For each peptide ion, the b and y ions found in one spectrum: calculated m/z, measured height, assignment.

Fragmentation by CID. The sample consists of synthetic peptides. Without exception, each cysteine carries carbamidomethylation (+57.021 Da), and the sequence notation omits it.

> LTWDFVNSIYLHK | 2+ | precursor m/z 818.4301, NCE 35
> 560.319	444 "y4"
> 673.403	111 "y5"
> 711.364	1000 "y11^2"
> 745.377	111 "b12^2"
> 760.435	222 "y6"
> 761.888	333 "y12^2"
> 762.382	222 "b6"
> 874.478	667 "y7"
> 973.547	444 "y8"
> 1120.615	333 "y9"
> 1235.642	222 "y10"
> 1489.747	111 "b12"

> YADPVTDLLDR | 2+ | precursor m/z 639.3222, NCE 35
> 235.108	160 "b2"
> 290.146	60 "y2"
> 350.135	390 "b3"
> 403.230	70 "y3"
> 447.187	20 "b4"
> 464.759	280 "y8^2"
> 516.314	70 "y4"
> 522.272	510 "y9^2"
> 546.256	110 "b5"
> 631.341	120 "y5"
> 647.304	20 "b6"
> 732.389	280 "y6"
> 762.330	40 "b7"
> 831.457	60 "y7"
> 875.415	50 "b8"
> 928.510	1000 "y8"
> 988.499	50 "b9"
> 1043.537	440 "y9"
> 1103.526	30 "b10"
> 1114.574	30 "y10"

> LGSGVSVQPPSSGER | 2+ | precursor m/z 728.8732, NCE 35
> 258.145	23 "b3"
> 315.166	23 "b4"
> 361.183	57 "y3"
> 414.235	207 "b5"
> 448.215	80 "y4"
> 501.267	92 "b6"
> 522.259	11 "y10^2"
> 535.247	299 "y5"
> 571.794	230 "y11^2"
> 600.335	287 "b7"
> 632.300	195 "y6"
> 643.820	80 "y13^2"
> 672.331	46 "y14^2"
> 825.446	46 "b9"
> 857.411	1000 "y8"
> 922.499	34 "b10"
> 956.480	276 "y9"
> 1009.531	34 "b11"
> 1043.512	736 "y10"
> 1096.563	46 "b12"
> 1142.580	23 "y11"
> 1199.601	11 "y12"
> 1282.627	34 "b14"

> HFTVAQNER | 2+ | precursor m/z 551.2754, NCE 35
> 175.119	10 "y1"
> 285.135	540 "b2"
> 386.182	40 "b3"
> 418.204	20 "y3"
> 482.746	30 "y8^2"
> 485.251	30 "b4"
> 617.300	170 "y5"
> 684.346	20 "b6"
> 716.369	200 "y6"
> 817.416	1000 "y7"
> 927.432	30 "b8"
> 964.485	290 "y8"

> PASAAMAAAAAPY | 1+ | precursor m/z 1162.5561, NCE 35
> 529.244	20 "b6"
> 600.281	40 "b7"
> 671.318	90 "b8"
> 742.355	170 "b9"
> 813.392	440 "b10"
> 884.429	1000 "b11"
> 981.482	80 "b12"